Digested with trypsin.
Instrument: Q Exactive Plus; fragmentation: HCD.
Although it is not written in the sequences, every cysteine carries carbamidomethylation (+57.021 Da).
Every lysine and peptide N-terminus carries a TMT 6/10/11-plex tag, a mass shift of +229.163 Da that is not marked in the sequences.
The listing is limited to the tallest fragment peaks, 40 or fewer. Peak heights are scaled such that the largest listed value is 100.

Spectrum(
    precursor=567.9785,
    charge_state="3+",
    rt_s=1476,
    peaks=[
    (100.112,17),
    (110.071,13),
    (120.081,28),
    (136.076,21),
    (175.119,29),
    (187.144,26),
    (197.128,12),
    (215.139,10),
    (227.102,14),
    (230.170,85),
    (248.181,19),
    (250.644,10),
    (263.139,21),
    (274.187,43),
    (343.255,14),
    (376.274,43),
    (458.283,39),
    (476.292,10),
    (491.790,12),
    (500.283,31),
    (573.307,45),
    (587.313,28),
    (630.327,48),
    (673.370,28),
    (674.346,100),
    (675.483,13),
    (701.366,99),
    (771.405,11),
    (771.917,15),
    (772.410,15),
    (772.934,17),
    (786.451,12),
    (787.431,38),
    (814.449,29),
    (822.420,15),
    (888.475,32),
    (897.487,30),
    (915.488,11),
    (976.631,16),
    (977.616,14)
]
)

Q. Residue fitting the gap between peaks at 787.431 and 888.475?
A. Gap 101.044: threonine (T), residue mass 101.048.

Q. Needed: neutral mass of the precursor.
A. In daltons, 1700.914, from (m/z − 1.00728) × 3.

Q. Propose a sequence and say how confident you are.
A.
1) IDN[Deamidated]GALTLSSPEVR (99%)

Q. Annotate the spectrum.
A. 175.119 y1 | 187.144 internal LT-CO | 197.128 internal LT-H2O | 215.139 internal LT | 227.102 internal PE | 230.170 tag ion | 250.644 y4++ | 274.187 y2 | 343.255 b1 | 458.283 b2 | 500.283 y4 | 573.307 b3 | 587.313 y5 | 630.327 b4 | 673.370 a5 | 674.346 y6 | 701.366 b5 | 786.451 a6 | 787.431 y7 | 814.449 b6 | 888.475 y8 | 897.487 b7-H2O | 915.488 b7

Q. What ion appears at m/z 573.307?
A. m/z 573.307 is assigned as b3, that is, the first 3 residues (IDN), charge 1+.